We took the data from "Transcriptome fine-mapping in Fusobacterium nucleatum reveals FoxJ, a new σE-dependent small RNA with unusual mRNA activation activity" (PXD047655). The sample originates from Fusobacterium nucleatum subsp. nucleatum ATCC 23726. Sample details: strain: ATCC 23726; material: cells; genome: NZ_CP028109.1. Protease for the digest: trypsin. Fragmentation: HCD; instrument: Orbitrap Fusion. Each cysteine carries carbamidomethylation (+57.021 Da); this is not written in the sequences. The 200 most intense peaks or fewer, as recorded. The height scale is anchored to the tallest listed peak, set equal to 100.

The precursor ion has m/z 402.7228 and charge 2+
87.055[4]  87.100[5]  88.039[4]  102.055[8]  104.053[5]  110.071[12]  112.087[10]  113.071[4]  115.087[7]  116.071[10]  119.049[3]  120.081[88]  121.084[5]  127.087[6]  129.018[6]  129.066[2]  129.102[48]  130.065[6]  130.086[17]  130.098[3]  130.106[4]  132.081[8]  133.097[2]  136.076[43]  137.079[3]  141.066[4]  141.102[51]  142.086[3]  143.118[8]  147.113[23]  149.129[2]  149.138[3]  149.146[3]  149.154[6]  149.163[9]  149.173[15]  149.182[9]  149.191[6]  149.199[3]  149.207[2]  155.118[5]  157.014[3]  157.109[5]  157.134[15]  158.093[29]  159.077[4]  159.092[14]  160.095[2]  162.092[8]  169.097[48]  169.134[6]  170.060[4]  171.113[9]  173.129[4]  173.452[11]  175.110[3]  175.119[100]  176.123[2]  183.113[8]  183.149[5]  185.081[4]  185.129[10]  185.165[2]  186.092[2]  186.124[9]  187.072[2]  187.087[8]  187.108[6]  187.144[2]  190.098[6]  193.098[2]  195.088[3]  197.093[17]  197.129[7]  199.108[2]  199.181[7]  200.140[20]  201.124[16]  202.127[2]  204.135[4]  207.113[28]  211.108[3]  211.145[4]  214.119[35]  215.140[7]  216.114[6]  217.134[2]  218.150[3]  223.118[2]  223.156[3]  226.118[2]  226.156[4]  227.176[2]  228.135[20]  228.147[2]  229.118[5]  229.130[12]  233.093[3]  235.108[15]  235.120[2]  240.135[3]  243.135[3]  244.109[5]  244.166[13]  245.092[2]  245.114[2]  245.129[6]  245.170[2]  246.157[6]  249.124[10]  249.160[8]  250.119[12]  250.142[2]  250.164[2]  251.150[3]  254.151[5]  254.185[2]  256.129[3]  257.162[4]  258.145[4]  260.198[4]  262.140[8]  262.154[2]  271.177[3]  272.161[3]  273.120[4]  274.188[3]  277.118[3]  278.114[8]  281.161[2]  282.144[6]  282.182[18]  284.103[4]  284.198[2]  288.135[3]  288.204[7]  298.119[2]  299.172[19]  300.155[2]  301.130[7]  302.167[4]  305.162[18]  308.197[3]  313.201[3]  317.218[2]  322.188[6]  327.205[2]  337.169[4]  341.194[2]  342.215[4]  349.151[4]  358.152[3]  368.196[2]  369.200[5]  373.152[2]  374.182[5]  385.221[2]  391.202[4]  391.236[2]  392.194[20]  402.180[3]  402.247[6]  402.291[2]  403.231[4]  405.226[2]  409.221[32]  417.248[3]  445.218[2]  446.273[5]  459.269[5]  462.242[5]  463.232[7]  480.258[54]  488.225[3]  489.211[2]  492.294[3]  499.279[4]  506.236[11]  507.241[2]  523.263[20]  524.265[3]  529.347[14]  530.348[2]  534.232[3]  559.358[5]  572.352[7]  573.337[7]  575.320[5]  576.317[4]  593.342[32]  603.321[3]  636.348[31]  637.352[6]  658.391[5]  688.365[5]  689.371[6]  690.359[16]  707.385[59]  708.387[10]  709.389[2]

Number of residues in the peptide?
It contains 7 residues.

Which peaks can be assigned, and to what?
y1 175.119
y2 246.157
y3 409.221
y4 523.263
y5 636.348
y6 707.385
b2 169.097
b3 282.182
y1-H2O 157.109
y1-NH3 158.093
y2-H2O 228.147
y2-NH3 229.130
y3-NH3 392.194
y4-NH3 506.236
y6-NH3 690.359
a2 141.102
a3 254.185
int. AIN 299.172
int. NYA 349.151
int. INY 391.202
immonium N 87.055
immonium R-NH3 112.087
immonium Y 136.076
immonium Y isotope 137.079
y1 isotope 176.123
y4-NH3 isotope 507.241
y4 isotope 524.265
y5 isotope 637.352
y6 isotope 708.387
y6 2nd isotope 709.389

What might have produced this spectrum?
PAINYAR [99%]

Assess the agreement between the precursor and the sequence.
The error is +2.6 ppm, given a calculated m/z of 402.7218.

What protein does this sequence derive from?
Uncharacterized protein (HMPREF0397_0071, D5RA36), residues 134 to 140.

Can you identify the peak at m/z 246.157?
The peak at m/z 246.157 comes from y2, that is, the last 2 residues (AR), charge 1+.

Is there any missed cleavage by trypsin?
There are none.